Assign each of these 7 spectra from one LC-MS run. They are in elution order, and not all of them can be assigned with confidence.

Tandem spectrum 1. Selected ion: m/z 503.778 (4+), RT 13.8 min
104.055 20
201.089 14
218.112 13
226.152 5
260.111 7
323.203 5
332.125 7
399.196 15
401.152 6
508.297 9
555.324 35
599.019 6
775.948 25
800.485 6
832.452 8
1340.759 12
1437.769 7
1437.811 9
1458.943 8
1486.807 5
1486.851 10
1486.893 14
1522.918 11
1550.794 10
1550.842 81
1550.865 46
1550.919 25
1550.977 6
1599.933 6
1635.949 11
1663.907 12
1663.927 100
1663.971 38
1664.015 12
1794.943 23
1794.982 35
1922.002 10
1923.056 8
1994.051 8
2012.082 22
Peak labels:
  104.055 imm(M)
  201.089 y2-NH3+
  218.112 y2+
  323.203 b3+
  332.125 y3-NH3+
  555.324 b15+++
  1437.769 b13+
  1486.851 b14-CH4SO+
  1550.865 b14+
  1599.933 b15-CH4SO+
  1635.949 a15+
  1663.927 b15+
  1794.982 b16+
  1923.056 b17+
  2012.082 p+
Candidate: PPKPVSKM(+15.99)RMATPLLMQA, probability 45%; or PPKPVSKMRM(+15.99)ATPLLMQA, probability 40%; or PPKPVSKMRMATPLLM(+15.99)QA, probability 5%
Protein's organism: Homo sapiens
Neutral mass: 2011.083 Da

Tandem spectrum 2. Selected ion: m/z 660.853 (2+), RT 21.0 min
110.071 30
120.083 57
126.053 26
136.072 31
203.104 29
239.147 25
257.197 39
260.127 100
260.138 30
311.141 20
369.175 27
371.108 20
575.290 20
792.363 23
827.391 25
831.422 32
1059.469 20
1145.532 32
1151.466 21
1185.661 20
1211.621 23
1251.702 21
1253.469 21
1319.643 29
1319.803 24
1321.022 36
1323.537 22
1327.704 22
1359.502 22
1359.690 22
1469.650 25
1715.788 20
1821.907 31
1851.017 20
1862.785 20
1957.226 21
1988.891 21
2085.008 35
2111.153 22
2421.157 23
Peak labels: -
Candidate: not identified
Neutral mass: 1319.691 Da

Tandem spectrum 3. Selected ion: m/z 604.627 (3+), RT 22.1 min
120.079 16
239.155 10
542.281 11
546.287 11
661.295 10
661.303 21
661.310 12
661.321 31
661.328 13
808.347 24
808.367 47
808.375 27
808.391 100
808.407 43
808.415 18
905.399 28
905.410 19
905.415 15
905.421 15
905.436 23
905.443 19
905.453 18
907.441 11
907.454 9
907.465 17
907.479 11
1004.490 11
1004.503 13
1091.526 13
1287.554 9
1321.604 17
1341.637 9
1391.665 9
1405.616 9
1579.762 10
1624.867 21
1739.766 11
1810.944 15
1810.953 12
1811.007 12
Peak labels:
  120.079 imm(F)
  546.287 y4+
  661.310 y5+
  808.391 y6+
  905.421 b8+
  907.454 y7+
  1004.490 b9+
Candidate: ANKEVPCYVFDEELR, probability 90%
Protein's organism: Homo sapiens
Neutral mass: 1810.859 Da

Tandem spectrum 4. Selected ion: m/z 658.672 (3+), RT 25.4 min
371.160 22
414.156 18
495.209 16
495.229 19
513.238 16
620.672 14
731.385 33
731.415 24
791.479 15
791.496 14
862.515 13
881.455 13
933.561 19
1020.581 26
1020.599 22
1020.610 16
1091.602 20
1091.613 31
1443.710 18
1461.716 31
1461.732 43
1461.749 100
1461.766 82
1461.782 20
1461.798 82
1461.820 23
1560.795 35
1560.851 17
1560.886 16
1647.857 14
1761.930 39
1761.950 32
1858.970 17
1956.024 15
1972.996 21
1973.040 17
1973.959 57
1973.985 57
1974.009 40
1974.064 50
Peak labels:
  414.156 b5+
  495.229 b6-H2O+
  513.238 b6+
  731.385 y14++
  791.479 y6+
  862.515 y7+
  881.455 y18++
  933.561 y8+
  1020.581 y9+
  1091.613 y10+
  1461.766 y14+
  1560.851 y15+
  1647.857 y16+
  1761.930 y18+
  1858.970 y19+
  1973.985 p+
Candidate: DPGGSVPSGEASAAFERLVK, probability 99%
Protein's organism: Homo sapiens
Neutral mass: 1972.994 Da

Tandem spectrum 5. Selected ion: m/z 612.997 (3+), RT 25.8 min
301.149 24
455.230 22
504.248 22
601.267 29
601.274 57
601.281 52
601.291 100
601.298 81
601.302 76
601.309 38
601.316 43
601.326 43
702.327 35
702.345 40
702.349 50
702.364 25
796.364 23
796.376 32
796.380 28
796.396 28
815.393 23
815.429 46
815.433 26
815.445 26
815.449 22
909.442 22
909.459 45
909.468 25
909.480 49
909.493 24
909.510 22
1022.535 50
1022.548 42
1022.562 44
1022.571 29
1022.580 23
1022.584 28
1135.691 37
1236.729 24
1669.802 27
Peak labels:
  301.149 y5++
  504.248 y4+
  601.291 y5+
  702.345 y6+
  796.380 b9+
  815.429 y7+
  909.468 b10+
  1022.548 b11+
Candidate: APAPASATEILLTPAREE, probability 90%
Protein's organism: Homo sapiens
Neutral mass: 1835.969 Da

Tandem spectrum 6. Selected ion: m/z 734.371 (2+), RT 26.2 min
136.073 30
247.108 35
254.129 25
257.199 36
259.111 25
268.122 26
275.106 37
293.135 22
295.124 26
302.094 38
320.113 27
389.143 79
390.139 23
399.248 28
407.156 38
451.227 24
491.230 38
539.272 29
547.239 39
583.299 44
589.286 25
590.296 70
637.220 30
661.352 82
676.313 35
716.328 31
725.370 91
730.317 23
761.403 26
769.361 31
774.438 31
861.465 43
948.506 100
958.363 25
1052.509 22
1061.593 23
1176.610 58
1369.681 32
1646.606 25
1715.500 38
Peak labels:
  136.073 imm(Y)
  275.106 b2-NH3+
  389.143 b3-H2O+
  407.156 b3+
  661.352 y7+
  725.370 p-H2O++
  774.438 y8+
  861.465 y9+
  948.506 y10+
  1061.593 y11+
  1176.610 y12+
Candidate: QYDLSSLAKSEGGL, probability 90%
Protein's organism: Homo sapiens
Neutral mass: 1466.727 Da

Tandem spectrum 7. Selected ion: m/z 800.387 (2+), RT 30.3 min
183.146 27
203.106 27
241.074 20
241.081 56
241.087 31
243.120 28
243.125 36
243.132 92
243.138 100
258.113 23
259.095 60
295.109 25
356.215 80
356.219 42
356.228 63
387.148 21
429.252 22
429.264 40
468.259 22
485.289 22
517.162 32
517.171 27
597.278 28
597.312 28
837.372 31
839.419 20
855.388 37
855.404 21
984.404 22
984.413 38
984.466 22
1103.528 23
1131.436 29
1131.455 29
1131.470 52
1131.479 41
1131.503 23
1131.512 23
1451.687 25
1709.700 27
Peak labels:
  243.132 b2+
  259.095 y2-H2O+
  356.219 b3+
  517.171 y4-H2O+
  1131.470 y9+
Candidate: IEIIPIQEEEEEE, probability 90%
Protein's organism: Homo sapiens
Neutral mass: 1598.759 Da

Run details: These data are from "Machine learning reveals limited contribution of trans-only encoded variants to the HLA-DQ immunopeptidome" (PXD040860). Species: Homo sapiens. Conditions of this sample: run type: fraction series; strain: IHW09031; material: HLA-homozygous B lymphoblastoid cells; medium: RPMI with 15% fetal bovine serum and sodium pyruvate; extract: HLA-DQ-bound peptides (SPVL3 antibody affinity eluate); fraction: RP-HPLC fraction 22. A protease was not used on the sample before the peptides were measured. Measured on TripleTOF 5600.